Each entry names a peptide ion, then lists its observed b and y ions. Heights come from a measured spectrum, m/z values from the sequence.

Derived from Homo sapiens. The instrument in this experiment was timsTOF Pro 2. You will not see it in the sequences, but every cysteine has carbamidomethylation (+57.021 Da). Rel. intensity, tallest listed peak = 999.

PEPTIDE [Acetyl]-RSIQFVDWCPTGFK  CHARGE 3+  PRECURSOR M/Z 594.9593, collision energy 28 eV
[399.235, 507] [b3]
[448.210, 999] [y7²⁺]
[527.294, 527] [b4]
[549.303, 355] [y5]
[555.258, 624] [y9²⁺]
[674.362, 679] [b5]
[709.334, 527] [y6]
[773.430, 167] [b6]
[888.457, 309] [b7]
[895.413, 188] [y7]
[1010.440, 198] [y8]
[1256.577, 198] [y10]

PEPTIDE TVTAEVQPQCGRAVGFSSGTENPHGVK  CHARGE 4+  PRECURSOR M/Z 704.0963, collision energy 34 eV
[201.123, 213] [b2]
[302.171, 226] [b3]
[373.208, 759] [b4]
[440.262, 306] [y4]
[502.251, 338] [b5]
[513.254, 591] [y10²⁺]
[537.314, 213] [y5]
[556.770, 453] [y11²⁺]
[630.304, 44] [y12²⁺]
[651.357, 338] [y6]
[729.378, 342] [b7]
[749.378, 497] [b14²⁺]
[780.400, 431] [y7]
[850.429, 511] [y17²⁺]
[930.445, 355] [y18²⁺]
[938.455, 311] [b18²⁺]
[938.469, 266] [y9]
[954.489, 244] [b9]
[994.474, 440] [y19²⁺]
[1025.501, 298] [y10]
[1043.000, 999] [y20²⁺]
[1107.029, 449] [y21²⁺]
[1112.533, 431] [y11]
[1156.564, 346] [y22²⁺]
[1171.541, 115] [b11]
[1221.085, 200] [y23²⁺]
[1356.661, 306] [y26²⁺]

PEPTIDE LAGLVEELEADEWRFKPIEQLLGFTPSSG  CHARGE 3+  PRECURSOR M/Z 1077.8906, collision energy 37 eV
[242.150, 472] [b3]
[347.156, 515] [y4]
[355.234, 310] [b4]
[448.204, 999] [y5]
[454.302, 35] [b5]
[595.272, 410] [y6]
[652.294, 314] [y7]
[712.388, 252] [b7]
[765.378, 159] [y8]
[825.472, 205] [b8]
[878.462, 418] [y9]
[954.514, 89] [b9]
[992.512, 325] [b17²⁺]
[1006.520, 345] [y10]
[1049.054, 101] [b18²⁺]
[1140.578, 503] [b11]
[1177.605, 283] [b20²⁺]
[1204.100, 480] [y21²⁺]
[1260.642, 519] [y22²⁺]
[1269.621, 306] [b12]
[1290.689, 356] [b22²⁺]
[1389.685, 360] [y24²⁺]
[1392.734, 252] [b24²⁺]
[1439.219, 302] [y25²⁺]
[1443.258, 275] [b25²⁺]
[1559.790, 341] [y28²⁺]

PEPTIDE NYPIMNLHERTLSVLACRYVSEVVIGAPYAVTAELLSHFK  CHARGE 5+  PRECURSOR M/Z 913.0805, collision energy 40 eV
[278.114, 744] [b2]
[375.166, 623] [b3]
[431.240, 687] [y3]
[492.242, 559] [b8²⁺]
[518.272, 418] [y4]
[523.287, 312] [y9²⁺]
[572.822, 971] [y10²⁺]
[608.340, 652] [y11²⁺]
[631.356, 298] [y5]
[685.338, 694] [b11²⁺]
[738.398, 694] [y13²⁺]
[741.880, 999] [b12²⁺]
[744.440, 376] [y6]
[802.428, 588] [y15²⁺]
[846.418, 446] [b7]
[873.483, 298] [y7]
[944.520, 418] [y8]
[1045.568, 617] [y9]
[1144.636, 64] [y10]
[1215.673, 539] [y11]
[1475.789, 418] [y13]

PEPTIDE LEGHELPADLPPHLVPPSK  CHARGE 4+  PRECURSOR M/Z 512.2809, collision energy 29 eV
[300.155, 664] [b3]
[389.235, 749] [y7²⁺]
[428.250, 786] [y4]
[437.214, 670] [b4]
[486.287, 840] [y9²⁺]
[527.319, 505] [y5]
[566.257, 554] [b5]
[640.403, 877] [y6]
[679.341, 999] [b6]
[776.394, 646] [b7]
[777.462, 505] [y7]
[873.981, 524] [y16²⁺]
[874.515, 384] [y8]
[971.567, 439] [y9]

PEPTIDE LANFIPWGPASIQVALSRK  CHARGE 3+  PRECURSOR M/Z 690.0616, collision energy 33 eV
[299.171, 266] [b3]
[390.246, 153] [y3]
[401.251, 266] [y7²⁺]
[446.240, 214] [b4]
[503.330, 205] [y4]
[559.324, 228] [b5]
[574.367, 199] [y5]
[585.354, 252] [y11²⁺]
[613.864, 318] [y12²⁺]
[656.377, 32] [b6]
[673.436, 77] [y6]
[706.904, 234] [y13²⁺]
[755.430, 999] [y14²⁺]
[801.494, 133] [y7]
[811.972, 250] [y15²⁺]
[885.507, 159] [y16²⁺]
[914.578, 103] [y8]
[942.528, 314] [y17²⁺]
[978.047, 119] [y18²⁺]
[1001.610, 77] [y9]
[1169.700, 215] [y11]
[1226.722, 439] [y12]
[1395.742, 177] [b13]
[1412.801, 183] [y13]
[1509.854, 83] [y14]

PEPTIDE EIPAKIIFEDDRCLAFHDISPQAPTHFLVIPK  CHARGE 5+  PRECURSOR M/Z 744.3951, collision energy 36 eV
[243.134, 154] [b2]
[244.166, 999] [y2]
[357.250, 257] [y3]
[411.224, 429] [b4]
[427.268, 403] [y7²⁺]
[456.318, 279] [y4]
[526.319, 51] [y9²⁺]
[569.402, 437] [y5]
[625.866, 369] [y11²⁺]
[674.393, 596] [y12²⁺]
[716.471, 476] [y6]
[717.909, 587] [y13²⁺]
[774.451, 43] [y14²⁺]
[831.964, 189] [y15²⁺]
[853.529, 223] [y7]
[886.456, 643] [b15²⁺]
[900.494, 501] [y16²⁺]
[912.555, 300] [b8]
[959.990, 364] [b16²⁺]
[974.028, 124] [y17²⁺]
[1051.630, 296] [y9]
[1122.667, 81] [y10]
[1146.104, 420] [y20²⁺]
[1156.625, 206] [b10]
[1271.652, 163] [b11]
[1347.778, 283] [y12]
[1427.753, 433] [b12]
[1547.894, 189] [y14]